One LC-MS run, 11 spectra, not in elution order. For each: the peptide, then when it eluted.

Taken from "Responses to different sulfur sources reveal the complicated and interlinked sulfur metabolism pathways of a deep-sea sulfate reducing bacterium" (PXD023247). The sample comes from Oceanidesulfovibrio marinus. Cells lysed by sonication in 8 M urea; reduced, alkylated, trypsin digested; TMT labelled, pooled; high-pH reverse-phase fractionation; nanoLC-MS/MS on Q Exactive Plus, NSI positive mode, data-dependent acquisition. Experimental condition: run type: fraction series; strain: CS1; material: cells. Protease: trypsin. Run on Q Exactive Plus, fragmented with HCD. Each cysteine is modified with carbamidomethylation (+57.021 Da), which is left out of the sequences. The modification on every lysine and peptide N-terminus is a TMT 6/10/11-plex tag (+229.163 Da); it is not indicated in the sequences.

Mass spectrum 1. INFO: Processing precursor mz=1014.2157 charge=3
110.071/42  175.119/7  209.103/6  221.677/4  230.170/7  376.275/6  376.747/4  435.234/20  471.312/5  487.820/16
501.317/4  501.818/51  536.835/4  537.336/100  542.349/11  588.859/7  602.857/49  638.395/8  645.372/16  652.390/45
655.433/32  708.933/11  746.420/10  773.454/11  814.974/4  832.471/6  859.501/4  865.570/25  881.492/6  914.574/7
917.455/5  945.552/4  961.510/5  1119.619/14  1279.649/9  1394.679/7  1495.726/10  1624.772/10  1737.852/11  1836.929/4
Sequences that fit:
1. AVAALPLHAMVLETDCPYLTPIPYR | confident
Labelled peaks:
110.071 H immonium
175.119 y1
209.103 internal HA
230.170 whole tag
435.234 y3
471.312 b3
501.818 b8++
537.336 b9++
542.349 b4
602.857 b10++
645.372 y5
652.390 b11++
655.433 b5
708.933 b12++
746.420 y6
773.454 b13++
814.974 b14-H2O++
859.501 y7
865.570 b7
881.492 b15++
961.510 b16++
1119.619 y9
1279.649 y10
1394.679 y11
1495.726 y12
1624.772 y13
1737.852 y14
1836.929 y15
RT (min): 56.3

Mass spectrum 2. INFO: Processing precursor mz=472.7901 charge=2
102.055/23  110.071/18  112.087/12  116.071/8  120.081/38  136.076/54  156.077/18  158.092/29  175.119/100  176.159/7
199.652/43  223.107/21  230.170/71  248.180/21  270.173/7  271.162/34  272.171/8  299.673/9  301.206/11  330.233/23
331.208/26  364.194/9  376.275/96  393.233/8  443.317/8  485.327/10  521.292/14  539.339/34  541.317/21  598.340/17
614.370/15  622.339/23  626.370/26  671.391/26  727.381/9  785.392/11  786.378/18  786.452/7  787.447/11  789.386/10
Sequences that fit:
1. ALAEGVR | probable
Labelled peaks:
102.055 E immonium
112.087 R-NH3 immonium
158.092 y1-NH3
175.119 y1
230.170 whole tag
301.206 b1
331.208 y3
485.327 b3
614.370 b4
671.391 b5
RT (min): 17.2

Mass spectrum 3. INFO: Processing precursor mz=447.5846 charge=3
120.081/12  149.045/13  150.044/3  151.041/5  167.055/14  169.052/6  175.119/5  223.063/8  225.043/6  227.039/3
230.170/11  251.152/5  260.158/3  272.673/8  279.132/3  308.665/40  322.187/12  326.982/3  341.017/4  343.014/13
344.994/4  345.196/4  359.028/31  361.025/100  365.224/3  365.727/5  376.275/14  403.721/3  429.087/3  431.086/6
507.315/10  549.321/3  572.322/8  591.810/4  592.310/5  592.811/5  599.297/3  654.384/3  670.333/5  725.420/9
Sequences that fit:
1. RDDAFMK | confident
Labelled peaks:
120.081 F immonium
230.170 whole tag
251.152 b2++
308.665 b3++
376.275 y1
507.315 y2
599.297 b3-NH3
654.384 y3
670.333 b4-NH3
725.420 y4
RT (min): 21.4

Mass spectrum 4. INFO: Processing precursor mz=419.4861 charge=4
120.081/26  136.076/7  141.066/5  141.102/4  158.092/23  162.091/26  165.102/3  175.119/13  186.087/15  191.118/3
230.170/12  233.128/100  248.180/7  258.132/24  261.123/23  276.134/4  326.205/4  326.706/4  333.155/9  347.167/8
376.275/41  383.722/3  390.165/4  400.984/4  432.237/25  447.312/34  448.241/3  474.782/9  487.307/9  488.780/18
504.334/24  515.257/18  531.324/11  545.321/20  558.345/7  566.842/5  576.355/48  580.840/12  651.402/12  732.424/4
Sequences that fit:
1. NHRPEILAPAGDR | confident
Labelled peaks:
158.092 y1-NH3
175.119 y1
230.170 whole tag
258.132 y5++
347.167 y3
432.237 b5++
488.780 b6++
515.257 y5
545.321 b7++
580.840 b8++
RT (min): 14.0

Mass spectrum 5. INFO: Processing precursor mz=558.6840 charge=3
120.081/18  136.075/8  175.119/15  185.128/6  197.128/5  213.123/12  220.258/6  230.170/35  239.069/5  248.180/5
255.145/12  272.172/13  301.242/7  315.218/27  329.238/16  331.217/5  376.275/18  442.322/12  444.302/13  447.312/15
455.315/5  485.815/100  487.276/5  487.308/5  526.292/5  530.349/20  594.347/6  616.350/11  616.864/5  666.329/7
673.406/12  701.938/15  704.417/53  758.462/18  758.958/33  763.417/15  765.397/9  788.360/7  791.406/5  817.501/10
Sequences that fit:
1. VIFDLVEKPR | confident
Labelled peaks:
120.081 F immonium
175.119 y1
230.170 whole tag
255.145 y2-NH3
272.172 y2
301.242 a1
315.218 y3++
329.238 b1
442.322 b2
455.315 internal KP
485.815 y6++
487.308 internal EK
616.864 y8++
673.406 y9++
701.938 b8++
704.417 b4
817.501 b5
RT (min): 47.7

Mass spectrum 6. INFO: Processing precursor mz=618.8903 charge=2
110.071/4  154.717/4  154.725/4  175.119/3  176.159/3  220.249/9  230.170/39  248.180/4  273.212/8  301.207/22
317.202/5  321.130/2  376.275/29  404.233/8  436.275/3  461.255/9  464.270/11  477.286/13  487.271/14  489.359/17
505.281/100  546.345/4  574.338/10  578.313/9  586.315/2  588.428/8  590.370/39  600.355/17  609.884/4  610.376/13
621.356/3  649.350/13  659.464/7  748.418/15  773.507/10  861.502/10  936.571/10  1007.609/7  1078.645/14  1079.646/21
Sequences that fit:
1. AYNAVIK | confident
Labelled peaks:
230.170 whole tag
273.212 a1
301.207 b1
376.275 y1
436.275 a2
464.270 b2
489.359 y2
578.313 b3
588.428 y3
609.884 prec-H2O++
610.376 prec-NH3++
621.356 a4
649.350 b4
659.464 y4
748.418 b5
773.507 y5
861.502 b6
936.571 y6
RT (min): 28.8

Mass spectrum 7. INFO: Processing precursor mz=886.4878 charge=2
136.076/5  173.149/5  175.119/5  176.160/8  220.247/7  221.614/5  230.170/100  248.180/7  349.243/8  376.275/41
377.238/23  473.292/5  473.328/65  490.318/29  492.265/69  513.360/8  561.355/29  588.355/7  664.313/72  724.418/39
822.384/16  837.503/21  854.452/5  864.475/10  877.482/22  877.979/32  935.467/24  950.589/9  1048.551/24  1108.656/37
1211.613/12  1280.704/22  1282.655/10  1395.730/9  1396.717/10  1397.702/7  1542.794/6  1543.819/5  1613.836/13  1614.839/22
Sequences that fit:
1. FDGDGTIIYANK | confident
Labelled peaks:
136.076 Y immonium
230.170 whole tag
349.243 a1
376.275 y1
377.238 b1
473.292 y2-NH3
490.318 y2
492.265 b2
561.355 y3
664.313 b4
724.418 y4
822.384 b6
837.503 y5
877.482 prec-H2O++
877.979 prec-NH3++
935.467 b7
950.589 y6
1048.551 b8
1108.656 y8
1211.613 b9
1280.704 y10
1282.655 b10
1395.730 y11
RT (min): 38.6

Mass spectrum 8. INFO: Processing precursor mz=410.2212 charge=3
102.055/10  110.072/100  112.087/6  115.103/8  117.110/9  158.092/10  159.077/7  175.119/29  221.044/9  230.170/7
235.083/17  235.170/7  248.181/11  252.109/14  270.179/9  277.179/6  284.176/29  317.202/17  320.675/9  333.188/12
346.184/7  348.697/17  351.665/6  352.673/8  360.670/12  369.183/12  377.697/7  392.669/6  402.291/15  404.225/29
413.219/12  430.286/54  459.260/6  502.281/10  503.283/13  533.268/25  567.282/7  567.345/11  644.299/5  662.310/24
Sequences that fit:
1. SIHEEAGTR | confident
Labelled peaks:
102.055 E immonium
110.072 H immonium
112.087 R-NH3 immonium
158.092 y1-NH3
159.077 internal GT
175.119 y1
230.170 whole tag
284.176 b3++
317.202 b1
333.188 y3
348.697 b4++
402.291 a2
404.225 y4
413.219 b5++
430.286 b2
533.268 y5
567.345 b3
644.299 y6-H2O
662.310 y6
RT (min): 8.0

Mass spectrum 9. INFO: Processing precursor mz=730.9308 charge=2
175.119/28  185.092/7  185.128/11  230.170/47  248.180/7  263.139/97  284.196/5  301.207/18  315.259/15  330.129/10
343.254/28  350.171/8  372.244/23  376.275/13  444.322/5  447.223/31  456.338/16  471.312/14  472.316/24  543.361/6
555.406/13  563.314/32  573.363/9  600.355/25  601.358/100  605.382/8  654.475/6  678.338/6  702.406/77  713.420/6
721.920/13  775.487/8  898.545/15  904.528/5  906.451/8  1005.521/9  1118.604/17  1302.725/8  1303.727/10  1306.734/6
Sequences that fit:
1. ILVVEDSITSR | confident
Labelled peaks:
175.119 y1
230.170 whole tag
315.259 a1
343.254 b1
456.338 b2
555.406 b3
563.314 y5
654.475 b4
678.338 y6
721.920 prec-H2O++
898.545 b6
906.451 y8
1005.521 y9
1118.604 y10
RT (min): 42.3

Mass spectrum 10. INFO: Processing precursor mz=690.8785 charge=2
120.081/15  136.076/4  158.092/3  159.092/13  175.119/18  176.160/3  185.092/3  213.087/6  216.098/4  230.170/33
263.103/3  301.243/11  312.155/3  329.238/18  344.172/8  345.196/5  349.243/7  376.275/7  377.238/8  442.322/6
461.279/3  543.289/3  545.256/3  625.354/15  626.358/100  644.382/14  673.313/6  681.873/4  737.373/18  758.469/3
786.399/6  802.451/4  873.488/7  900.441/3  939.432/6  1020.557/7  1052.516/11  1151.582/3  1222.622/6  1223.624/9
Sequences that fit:
1. VLSDASAFWR | confident
Labelled peaks:
120.081 F immonium
158.092 y1-NH3
159.092 W immonium
175.119 y1
230.170 whole tag
301.243 a1
329.238 b1
344.172 y2-NH3
442.322 b2
644.382 b4
681.873 prec-H2O++
737.373 y6
802.451 b6
873.488 b7
939.432 y8
1020.557 b8
1052.516 y9
RT (min): 46.2

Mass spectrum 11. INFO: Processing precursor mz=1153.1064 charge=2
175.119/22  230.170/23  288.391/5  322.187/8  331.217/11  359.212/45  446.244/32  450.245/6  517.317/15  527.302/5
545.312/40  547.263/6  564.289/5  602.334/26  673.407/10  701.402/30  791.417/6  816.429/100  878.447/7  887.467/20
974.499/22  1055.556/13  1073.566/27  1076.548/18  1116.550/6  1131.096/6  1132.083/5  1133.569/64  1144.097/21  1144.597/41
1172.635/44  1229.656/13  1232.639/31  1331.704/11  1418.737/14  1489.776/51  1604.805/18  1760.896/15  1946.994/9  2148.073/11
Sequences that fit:
1. ESVGVDASVVGPTSNLNQFR | confident
Labelled peaks:
175.119 y1
230.170 whole tag
322.187 y2
331.217 a1
359.212 b1
446.244 b2
450.245 y3
517.317 a3
527.302 b3-H2O
545.312 b3
547.263 y4-NH3
564.289 y4
602.334 b4
673.407 a5
701.402 b5
791.417 y6
816.429 b6
878.447 y7
887.467 b7
974.499 b8
1055.556 b9-H2O
1073.566 b9
1076.548 y9
1116.550 y10-NH3
1133.569 y10
1144.097 prec-H2O++
1144.597 prec-NH3++
1172.635 b10
1229.656 b11
1232.639 y11
1331.704 y12
1418.737 y13
1489.776 y14
1604.805 y15
1760.896 y17
1946.994 y19
RT (min): 39.1